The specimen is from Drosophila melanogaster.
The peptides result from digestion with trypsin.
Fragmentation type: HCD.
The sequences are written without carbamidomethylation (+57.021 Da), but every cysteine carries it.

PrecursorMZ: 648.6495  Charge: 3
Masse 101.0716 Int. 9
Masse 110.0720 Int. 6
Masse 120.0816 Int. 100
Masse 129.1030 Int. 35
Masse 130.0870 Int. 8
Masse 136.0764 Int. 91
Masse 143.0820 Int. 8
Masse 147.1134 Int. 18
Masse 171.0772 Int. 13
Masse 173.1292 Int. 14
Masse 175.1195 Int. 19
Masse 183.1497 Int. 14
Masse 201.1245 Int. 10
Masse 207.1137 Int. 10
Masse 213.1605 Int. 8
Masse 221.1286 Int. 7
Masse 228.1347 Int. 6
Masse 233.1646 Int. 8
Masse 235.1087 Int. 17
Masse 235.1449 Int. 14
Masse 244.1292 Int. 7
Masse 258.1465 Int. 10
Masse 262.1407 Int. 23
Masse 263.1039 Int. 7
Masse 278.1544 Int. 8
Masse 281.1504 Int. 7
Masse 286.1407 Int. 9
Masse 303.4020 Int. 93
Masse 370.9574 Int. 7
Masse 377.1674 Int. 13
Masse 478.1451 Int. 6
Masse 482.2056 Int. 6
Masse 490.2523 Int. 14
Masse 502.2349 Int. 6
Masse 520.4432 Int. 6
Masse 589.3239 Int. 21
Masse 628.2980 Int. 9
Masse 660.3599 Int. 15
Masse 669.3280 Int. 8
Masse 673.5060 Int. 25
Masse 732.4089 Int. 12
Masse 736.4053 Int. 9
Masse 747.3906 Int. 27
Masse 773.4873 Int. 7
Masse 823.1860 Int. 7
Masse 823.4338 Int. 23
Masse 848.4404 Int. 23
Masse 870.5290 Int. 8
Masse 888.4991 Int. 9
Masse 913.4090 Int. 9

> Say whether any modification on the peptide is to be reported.
No reportable modification.

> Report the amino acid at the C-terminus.
It is lysine (K).

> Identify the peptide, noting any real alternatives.
1) IGDVQDFSSFTSAVIDDK (99%)

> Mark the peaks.
101.0716 is imm Q; 120.0816 is imm F; 129.1030 is y1-H2O; 130.0870 is y1-NH3; 147.1134 is y1; 244.1292 is y2-H2O; 258.1465 is a3; 262.1407 is y2; 286.1407 is b3; 377.1674 is y3; 490.2523 is y4; 589.3239 is y5; 628.2980 is b6; 660.3599 is y6; 747.3906 is y7; 848.4404 is y8

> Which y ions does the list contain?
y1, y2, y3, y4, y5, y6, y7 and y8.

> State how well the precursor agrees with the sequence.
Using the theoretical m/z of 648.6459, one obtains an error of +5.5 ppm.

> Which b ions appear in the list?
b3 and b6.

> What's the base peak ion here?
The annotation at m/z 120.0816 is imm F, which stands for the immonium ion of phenylalanine.